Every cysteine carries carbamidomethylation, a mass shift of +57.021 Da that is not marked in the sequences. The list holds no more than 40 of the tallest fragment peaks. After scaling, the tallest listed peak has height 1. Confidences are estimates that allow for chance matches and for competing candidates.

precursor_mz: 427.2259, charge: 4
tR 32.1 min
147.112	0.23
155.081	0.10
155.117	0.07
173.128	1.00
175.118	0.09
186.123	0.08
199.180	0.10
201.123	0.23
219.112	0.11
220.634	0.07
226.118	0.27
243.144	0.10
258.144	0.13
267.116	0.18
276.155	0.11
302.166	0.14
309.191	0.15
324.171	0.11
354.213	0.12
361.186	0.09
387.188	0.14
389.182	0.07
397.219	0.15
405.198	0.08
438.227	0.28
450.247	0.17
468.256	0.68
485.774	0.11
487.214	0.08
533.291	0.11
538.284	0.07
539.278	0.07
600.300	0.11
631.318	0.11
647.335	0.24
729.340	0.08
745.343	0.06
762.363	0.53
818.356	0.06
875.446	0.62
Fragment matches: 147.112 y1 | 155.081 int. PG | 173.128 int. SI-28 | 186.123 int. GK | 201.123 int. SI | 226.118 b3-17 | 243.144 b3 | 258.144 y2-18 | 276.155 y2 | 324.171 y5^2+ | 354.213 int. KPGA | 387.188 y3-18 | 389.182 int. PGAY | 397.219 b5 | 405.198 y3 | 438.227 y7^2+ | 450.247 b6-18 | 468.256 b6 | 487.214 int. DNKE | 533.291 y4 | 538.284 y9^2+ | 631.318 b7 | 647.335 y5 | 762.363 y6 | 875.446 y7
First choice: GGKPGAYSILDNKEEK (99%)
Molecular formula: C74H120N20O26; Theoretical neutral mass: 1704.8683 Da; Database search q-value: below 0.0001; Organism: Zalophus californianus; Residues whose order the peaks leave open: G1-K3, P4-G5, S8-I9

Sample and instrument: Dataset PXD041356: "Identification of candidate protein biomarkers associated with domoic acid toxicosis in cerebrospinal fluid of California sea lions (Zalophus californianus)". Origin (species): Zalophus californianus. Peptides were produced with trypsin as the protease. The spectra were recorded on Orbitrap Fusion Lumos.